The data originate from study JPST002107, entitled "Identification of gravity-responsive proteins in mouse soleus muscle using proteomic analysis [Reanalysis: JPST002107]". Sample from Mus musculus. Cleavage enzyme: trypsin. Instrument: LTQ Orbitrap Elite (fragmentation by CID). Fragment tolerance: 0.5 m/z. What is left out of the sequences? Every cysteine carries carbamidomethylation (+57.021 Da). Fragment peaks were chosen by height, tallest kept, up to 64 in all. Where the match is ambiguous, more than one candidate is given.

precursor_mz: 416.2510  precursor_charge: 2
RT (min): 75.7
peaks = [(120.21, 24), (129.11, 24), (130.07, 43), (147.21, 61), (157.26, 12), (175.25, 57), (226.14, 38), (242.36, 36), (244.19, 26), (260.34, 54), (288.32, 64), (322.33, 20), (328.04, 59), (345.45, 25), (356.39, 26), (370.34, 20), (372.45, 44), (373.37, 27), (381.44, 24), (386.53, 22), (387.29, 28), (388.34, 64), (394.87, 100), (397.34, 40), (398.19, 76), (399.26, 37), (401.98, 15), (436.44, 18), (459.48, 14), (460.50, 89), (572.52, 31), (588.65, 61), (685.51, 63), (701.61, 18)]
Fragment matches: 147.21 -> y1 +K; 260.34 -> y2 +L; 460.50 -> y4 +SL; 588.65 -> y5 +Q; 701.61 -> y6 +L; 244.19 -> b2 +(+43.01)-SL; 372.45 -> b3 +Q; 459.48 -> b4 +S; 572.52 -> b5 +L; 685.51 -> b6 +L; 129.11 -> y1-H2O; 242.36 -> y2-H2O; 356.39 -> y3-NH3
Ranking: {"(+43.01)-SLQSLLK": "fairly confident"}
Molecular formula: C36H66N10O12; Precursor error: +1.5 ppm; Bond coverage: 6 of 6; Taxon: Mus musculus; Measured neutral mass: 830.487 Da; Order taken from the database: none